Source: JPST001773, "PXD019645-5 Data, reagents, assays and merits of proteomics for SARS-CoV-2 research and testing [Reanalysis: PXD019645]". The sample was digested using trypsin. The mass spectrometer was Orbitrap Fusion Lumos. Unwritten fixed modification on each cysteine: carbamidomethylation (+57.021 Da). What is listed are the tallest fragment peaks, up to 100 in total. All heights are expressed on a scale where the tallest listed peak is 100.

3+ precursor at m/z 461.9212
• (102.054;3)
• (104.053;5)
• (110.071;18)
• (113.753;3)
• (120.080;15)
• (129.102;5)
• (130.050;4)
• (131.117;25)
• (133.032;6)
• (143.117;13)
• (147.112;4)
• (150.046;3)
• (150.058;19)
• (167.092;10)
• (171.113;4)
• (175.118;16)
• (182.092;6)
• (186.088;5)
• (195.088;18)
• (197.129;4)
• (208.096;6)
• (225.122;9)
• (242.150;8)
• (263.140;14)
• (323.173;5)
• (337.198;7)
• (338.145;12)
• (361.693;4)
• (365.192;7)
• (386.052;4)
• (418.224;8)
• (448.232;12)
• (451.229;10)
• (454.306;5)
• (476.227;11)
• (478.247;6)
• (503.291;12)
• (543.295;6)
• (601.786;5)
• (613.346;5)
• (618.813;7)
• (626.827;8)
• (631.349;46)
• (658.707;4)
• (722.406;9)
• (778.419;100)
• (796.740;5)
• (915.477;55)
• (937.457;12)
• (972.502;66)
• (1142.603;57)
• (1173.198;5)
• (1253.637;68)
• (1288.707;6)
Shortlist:
* LQGIGHFQNTIR (0.90)
* LQGLGHFQNTIR (0.10)
Mods: none
Calculated mass: 1382.7419 Da
Precursor mass error: -0.1 ppm
Order not shown by the fragments: L1-Q2, N9-I11
Fragment ions (top candidate):
y6: 778.419
y11-NH3: 1253.637
y8: 972.502
y10: 1142.603
y7: 915.477
y5: 631.349
imm(H): 110.071
internal-GH: 195.088
y1: 175.118
imm(F): 120.080
internal-GI-CO: 143.117
y4: 503.291
internal-GH-CO: 167.092
b2-NH3: 225.122
b2: 242.150
y11-H2O^2: 626.827
internal-GIGH: 365.192
y9^2: 543.295
internal-QG: 186.088
y5-H2O: 613.346
internal-GI: 171.113